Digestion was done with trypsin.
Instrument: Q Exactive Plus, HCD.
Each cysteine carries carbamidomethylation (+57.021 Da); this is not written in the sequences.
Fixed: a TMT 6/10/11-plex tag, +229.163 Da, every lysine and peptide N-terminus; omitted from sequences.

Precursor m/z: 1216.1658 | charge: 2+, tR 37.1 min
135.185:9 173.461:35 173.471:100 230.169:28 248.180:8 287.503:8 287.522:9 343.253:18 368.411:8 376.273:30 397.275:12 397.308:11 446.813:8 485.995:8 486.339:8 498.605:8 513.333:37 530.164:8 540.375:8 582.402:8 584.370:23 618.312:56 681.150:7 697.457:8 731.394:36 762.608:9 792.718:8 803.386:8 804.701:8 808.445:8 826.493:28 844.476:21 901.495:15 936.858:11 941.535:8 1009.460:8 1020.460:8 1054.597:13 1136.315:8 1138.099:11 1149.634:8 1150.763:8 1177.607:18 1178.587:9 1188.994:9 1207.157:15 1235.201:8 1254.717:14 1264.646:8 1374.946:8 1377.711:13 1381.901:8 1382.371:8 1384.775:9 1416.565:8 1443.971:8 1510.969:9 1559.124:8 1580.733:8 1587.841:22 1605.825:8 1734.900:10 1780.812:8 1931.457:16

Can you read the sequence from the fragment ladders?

For precursor m/z 1216.1658 and charge 2+: neutral mass 2430.317 Da.

Start at 19.018 (water plus a proton) and follow the y series from the C-terminus:
y1 376.273: +357.255 = K(+229.16)
y2 513.333: +137.060 = H
y3 584.370: +71.037 = A
y4 697.457: +113.087 = L/I
y5 826.493: +129.036 = E
y6 941.535: +115.042 = D
y 1254.717: +313.182 = an open gap
y 1587.841: +333.124 = a gap (could be M(+15.99) + W, in either order)
From the last y ion to the intact peptide (MH+): 843.48 = an open gap

Starting from a proton (1.007), the b series reads from the N-terminus:
b1 343.253: +342.246 = L/I with the terminal +229.16
b3 618.312: +275.059 = a gap (could be C(+57.02) + D, in either order)
b4 731.394: +113.082 = L/I
b5 844.476: +113.082 = L/I
b6 901.495: +57.019 = G
b8 1177.607: +276.112 = a gap (could be E + F, in either order)
b9 1264.646: +87.039 = S
b10 1377.711: +113.065 = L/I
b12 1605.825: +228.114 = a gap (could be D + L/I, or E + V, in either order)

Between the cleavages of b 1377.711 and y 941.535, by the precursor mass: 113.09 = L/I

Combined: L(275.059 Da)LLG(276.112 Da)SLLDELAHK. These steps give only the mass of each gap. Leu and Ile weigh the same, so both are written L.

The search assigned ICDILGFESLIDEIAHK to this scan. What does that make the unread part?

C[Carbamidomethyl]D accounts for the 275.059 gap (calc. 275.058).
FE accounts for the 276.112 gap (calc. 276.111).
Its calculated mass is 2430.323 Da, and the precursor gives 2430.317.

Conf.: 99%
Annotated peaks:
376.273 y1
513.333 y2
584.370 y3
697.457 y4
826.493 y5
941.535 y6
1054.597 y7
1254.717 y9
1587.841 y12
343.253 b1
618.312 b3
731.394 b4
844.476 b5
901.495 b6
1177.607 b8
1264.646 b9
1377.711 b10
1605.825 b12
1734.900 b13
1207.157 precursor-H2O 2+
230.169 whole tag